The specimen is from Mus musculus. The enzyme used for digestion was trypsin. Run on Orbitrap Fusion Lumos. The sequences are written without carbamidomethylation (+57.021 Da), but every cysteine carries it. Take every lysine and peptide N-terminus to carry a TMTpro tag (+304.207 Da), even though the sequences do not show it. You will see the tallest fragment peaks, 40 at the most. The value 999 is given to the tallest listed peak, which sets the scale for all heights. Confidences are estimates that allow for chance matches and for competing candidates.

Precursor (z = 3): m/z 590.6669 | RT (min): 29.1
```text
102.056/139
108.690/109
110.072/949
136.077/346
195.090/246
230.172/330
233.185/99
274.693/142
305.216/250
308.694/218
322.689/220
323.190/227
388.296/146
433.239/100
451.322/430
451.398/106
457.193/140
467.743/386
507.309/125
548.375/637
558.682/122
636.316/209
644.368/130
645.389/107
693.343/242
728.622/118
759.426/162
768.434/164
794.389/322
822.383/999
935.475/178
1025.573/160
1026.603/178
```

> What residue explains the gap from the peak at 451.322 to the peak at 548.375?
They sit 97.053 apart, and that matches proline (P) (residue mass 97.053).

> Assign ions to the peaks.
- 102.056: imm. E
- 274.693: y_2²⁺
- 305.216: intact tag
- 451.322: y_1
- 548.375: y_2
- 636.316: b_3
- 693.343: b_4
- 794.389: a_5
- 822.383: b_5
- 935.475: b_6

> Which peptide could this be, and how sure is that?
SEDGEIVSTPK, confident

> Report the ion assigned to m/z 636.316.
For m/z 636.316, the assignment is b_3: the first 3 residues (SED), charge 1+.

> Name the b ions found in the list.
b3, b4, b5 and b6.